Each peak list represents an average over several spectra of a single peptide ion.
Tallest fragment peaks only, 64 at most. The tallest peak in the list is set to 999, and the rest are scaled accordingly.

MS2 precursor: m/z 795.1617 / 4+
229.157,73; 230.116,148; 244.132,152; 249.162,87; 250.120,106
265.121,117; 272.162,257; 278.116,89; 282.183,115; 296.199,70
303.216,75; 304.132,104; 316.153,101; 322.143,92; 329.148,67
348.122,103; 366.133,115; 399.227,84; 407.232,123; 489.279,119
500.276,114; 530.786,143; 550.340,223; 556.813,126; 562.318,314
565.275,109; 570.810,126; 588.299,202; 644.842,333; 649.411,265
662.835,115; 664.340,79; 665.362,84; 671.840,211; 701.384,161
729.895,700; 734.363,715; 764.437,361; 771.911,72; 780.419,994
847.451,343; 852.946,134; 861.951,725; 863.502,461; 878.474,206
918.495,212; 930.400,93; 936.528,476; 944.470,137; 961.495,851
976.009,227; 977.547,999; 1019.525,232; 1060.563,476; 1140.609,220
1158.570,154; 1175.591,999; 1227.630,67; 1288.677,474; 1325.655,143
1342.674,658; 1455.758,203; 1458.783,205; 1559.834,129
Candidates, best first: {"VSLIHVDVNYSDLYTGLIDVNLGDMQKR": "high"}
PTMs: none; Molecular formula: C140H225N37O45S; Calculated monoisotopic mass: 3176.6176 Da; Explained intensity: 88%; Bonds covered: 20 of 27; Source protein: Universal stress protein A (uspA, P0AED0); Protein positions: 34-61; Protein's organism: Escherichia coli; Order taken from the database: V1-H5, G23-D24, M25-Q26, K27-R28
Annotated peaks: internal NY-CO 250.12; internal YT 265.12; internal TGL 272.16; internal NY 278.12; b(3)-H2O 282.18; y(2) 303.22; internal YTG-H2O 304.13; internal SDL 316.15; internal YTG 322.14; internal DVN 329.15; internal YSD-H2O 348.12; internal YSD 366.13; internal GLID 399.23; b(9) 2+ 489.28; y(9) 2+ 530.79; b(5) 550.34; y(4) 562.32; b(10) 2+ 570.81; y(10) 2+ 588.30; y(11) 2+ 644.84; b(6) 649.41; b(12)-H2O 2+ 662.84; b(12) 2+ 671.84; y(12) 2+ 701.38; y(13) 2+ 729.90; y(6) 734.36; b(7) 764.44; y(14)-NH3 2+ 771.91; y(14) 2+ 780.42; y(7) 847.45; y(15)-H2O 2+ 852.95; y(15) 2+ 861.95; b(8) 863.50; y(16) 2+ 918.50; y(8)-NH3 944.47; y(8) 961.50; y(17) 2+ 976.01; b(9) 977.55; y(18) 2+ 1019.53; y(9) 1060.56; b(10) 1140.61; y(10)-NH3 1158.57; y(10) 1175.59; y(11) 1288.68; b(12)-NH3 1325.66; b(12) 1342.67; b(13) 1455.76; y(13) 1458.78; y(14) 1559.83

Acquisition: Source species: Escherichia coli. Note that fragmentation was by HCD.